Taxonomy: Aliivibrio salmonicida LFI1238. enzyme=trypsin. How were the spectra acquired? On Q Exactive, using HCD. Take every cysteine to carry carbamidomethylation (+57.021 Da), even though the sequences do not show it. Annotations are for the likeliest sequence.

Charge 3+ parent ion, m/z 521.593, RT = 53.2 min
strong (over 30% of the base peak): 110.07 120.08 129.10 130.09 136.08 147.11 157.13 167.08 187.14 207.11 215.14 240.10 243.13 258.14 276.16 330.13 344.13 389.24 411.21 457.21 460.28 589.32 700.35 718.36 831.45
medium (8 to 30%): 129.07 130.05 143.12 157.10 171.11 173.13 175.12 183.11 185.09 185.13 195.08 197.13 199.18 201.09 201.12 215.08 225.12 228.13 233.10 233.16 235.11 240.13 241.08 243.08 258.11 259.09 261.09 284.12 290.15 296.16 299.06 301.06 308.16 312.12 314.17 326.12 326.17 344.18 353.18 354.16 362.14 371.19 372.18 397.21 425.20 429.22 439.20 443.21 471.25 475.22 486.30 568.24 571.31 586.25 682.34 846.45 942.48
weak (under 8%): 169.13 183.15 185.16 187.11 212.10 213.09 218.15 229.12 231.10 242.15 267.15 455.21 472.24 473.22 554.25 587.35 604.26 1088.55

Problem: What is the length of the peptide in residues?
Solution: 13 residues long.

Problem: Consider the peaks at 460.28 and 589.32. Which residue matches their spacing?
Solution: Gap: 129.04 | Match: glutamate (E) | Residue mass: 129.04

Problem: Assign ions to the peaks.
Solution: 147.11 y1; 276.16 y2; 389.24 y3; 460.28 y4; 589.32 y5; 718.36 y6; 831.45 y7; 1088.55 y9; 261.09 b2; 362.14 b3; 475.22 b4; 604.26 b5; 129.10 y1-H2O; 130.09 y1-NH3; 258.14 y2-H2O; 571.31 y5-H2O; 700.35 y6-H2O; 942.48 y8-NH3; 471.25 y8-H2O 2+; 243.08 b2-H2O; 344.13 b3-H2O; 457.21 b4-H2O; 586.25 b5-H2O; 233.10 a2; 296.16 int. EAL-H2O; 312.12 int. EEA-H2O; 314.17 int. EAL; 326.17 int. TLE-H2O; 330.13 int. EEA; 344.18 int. TLE; 353.18 int. LEQ-H2O; 354.16 int. LEE-H2O; 371.19 int. LEQ; 372.18 int. LEE; 443.21 int. LEEA; 472.24 int. TLEQ

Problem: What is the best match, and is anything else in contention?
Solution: EMTLEQLEEALEK (confidence 99%)

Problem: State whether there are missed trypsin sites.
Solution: No, none.

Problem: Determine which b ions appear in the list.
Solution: b2, b3, b4 and b5.

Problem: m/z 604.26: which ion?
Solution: The ion b5 gives the peak at m/z 604.26; it corresponds to the first 5 residues (EMTLE), charge 1+.